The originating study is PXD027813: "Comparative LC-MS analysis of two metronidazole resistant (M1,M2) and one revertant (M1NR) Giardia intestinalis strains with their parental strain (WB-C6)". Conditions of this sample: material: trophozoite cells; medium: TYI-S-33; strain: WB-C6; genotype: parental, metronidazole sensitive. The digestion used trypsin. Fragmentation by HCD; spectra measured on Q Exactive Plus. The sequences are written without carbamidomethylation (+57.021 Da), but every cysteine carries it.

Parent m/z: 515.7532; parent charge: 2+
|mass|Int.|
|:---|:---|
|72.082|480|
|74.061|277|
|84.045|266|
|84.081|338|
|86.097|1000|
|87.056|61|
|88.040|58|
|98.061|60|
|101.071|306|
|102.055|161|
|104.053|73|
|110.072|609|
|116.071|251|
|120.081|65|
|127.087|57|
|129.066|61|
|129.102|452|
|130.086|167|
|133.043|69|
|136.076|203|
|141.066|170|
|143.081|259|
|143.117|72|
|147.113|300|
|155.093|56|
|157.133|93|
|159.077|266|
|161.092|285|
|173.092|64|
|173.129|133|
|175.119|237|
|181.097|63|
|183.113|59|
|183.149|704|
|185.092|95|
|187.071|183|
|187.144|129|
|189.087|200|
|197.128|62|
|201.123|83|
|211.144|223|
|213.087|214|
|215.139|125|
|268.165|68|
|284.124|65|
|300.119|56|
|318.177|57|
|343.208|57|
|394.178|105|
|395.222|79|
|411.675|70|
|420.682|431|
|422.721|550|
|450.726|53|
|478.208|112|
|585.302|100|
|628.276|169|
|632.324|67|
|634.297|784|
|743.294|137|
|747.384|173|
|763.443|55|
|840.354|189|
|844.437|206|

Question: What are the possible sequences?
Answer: GEPIGVCNGK
Match probability: 99%
Other possibilities: -

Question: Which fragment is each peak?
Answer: 72.082 = Imm-V, 84.045 = Imm-E-18, 84.081 = Imm-K-17, 86.097 = Imm-L/I, 87.056 = Imm-N, 102.055 = Imm-E, 129.102 = y1-18, 130.086 = y1-17, 133.043 = Imm-C(cam), 147.113 = y1, 159.077 = a2, 187.071 = b2, 268.165 = internal PIG, 284.124 = b3, 318.177 = y3, 422.721 = y8(2+), 478.208 = y4, 634.297 = y6, 747.384 = y7, 844.437 = y8